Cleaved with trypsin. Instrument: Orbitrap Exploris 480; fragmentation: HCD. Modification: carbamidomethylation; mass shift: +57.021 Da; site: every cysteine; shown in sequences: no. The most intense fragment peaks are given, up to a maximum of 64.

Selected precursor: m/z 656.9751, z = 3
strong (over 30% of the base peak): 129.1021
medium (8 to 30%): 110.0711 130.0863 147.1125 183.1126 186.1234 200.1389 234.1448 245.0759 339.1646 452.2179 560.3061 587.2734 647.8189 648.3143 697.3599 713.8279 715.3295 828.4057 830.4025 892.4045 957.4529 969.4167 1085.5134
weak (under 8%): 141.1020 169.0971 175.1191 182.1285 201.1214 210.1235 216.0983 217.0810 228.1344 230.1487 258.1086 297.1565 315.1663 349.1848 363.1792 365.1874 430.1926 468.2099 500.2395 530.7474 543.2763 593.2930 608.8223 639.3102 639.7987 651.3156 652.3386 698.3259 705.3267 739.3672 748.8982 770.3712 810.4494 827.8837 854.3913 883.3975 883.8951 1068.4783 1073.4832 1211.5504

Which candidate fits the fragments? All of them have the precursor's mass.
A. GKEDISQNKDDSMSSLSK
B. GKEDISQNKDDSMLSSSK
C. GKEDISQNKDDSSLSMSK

Answer: C
Number of matched b and y ions: 15 for A, 15 for B and 17 for C.

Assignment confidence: firm
Identified fragments:
y1-H2O 129.1021
y1-NH3 130.0863
y1 147.1125
b2-NH3 169.0971
b2 186.1234
y2 234.1448
b3-H2O 297.1565
b3 315.1663
y3 365.1874
b4 430.1926
y4 452.2179
b5 543.2763
y6 652.3386
y13^2 713.8279
y7 739.3672
y14^2 770.3712
y15^2 827.8837
y8 854.3913
y16-H2O^2 883.3975
y16-NH3^2 883.8951
y16^2 892.4045
y9 969.4167
y11 1211.5504
Likely co-fragmented peptide: QVQEIQSHMGR (2+, m/z 656.82): y1 175.1191, b2 228.1344, y3 363.1792, y4 500.2395, y5 587.2734, y6 715.3295, y8 957.4529, y9 1085.5134